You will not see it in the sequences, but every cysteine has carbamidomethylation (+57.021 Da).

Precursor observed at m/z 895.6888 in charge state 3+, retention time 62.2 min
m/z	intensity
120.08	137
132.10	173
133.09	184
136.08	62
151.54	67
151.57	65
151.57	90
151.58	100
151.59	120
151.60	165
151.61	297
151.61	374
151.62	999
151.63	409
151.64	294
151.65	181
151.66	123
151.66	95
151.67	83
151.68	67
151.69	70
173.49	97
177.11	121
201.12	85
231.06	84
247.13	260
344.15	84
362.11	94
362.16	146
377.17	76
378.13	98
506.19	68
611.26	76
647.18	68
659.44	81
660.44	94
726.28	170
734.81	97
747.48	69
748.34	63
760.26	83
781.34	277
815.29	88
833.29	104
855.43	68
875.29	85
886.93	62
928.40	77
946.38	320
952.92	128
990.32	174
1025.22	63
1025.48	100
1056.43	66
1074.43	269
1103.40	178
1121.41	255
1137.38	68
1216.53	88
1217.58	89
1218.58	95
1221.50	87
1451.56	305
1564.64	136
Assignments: {"132.10": "y1 +I", "247.13": "y2 +D", "362.16": "y3 +D", "1121.41": "y10", "833.29": "b8", "946.38": "b9 +I", "1074.43": "b10 +Q", "1221.50": "b11 +F", "1451.56": "b13 +DD", "1564.64": "b14 +I", "344.15": "y3-18", "1103.40": "y10-18", "1056.43": "b10-18", "378.13": "int. FDD", "506.19": "int. QFDD", "120.08": "imm. F"}
Match: FGPGDDDEIQFDDIGDDDEDIDDI, probability 0.90
PTMs: none
Formula: C112H157N25O52
Calculated mass: 2684.0409 Da
Precursor error: +1.4 ppm
Explained intensity: 29%
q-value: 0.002

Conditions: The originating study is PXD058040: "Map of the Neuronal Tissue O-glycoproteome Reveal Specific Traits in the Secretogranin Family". Species: Homo sapiens. Experimental condition: strain: SH-SY5Y; material: conditioned culture medium (secretome); genotype: wild type; medium: serum-free RPMI. Digestion enzyme: trypsin. Data were collected with HCD fragmentation on Orbitrap Fusion.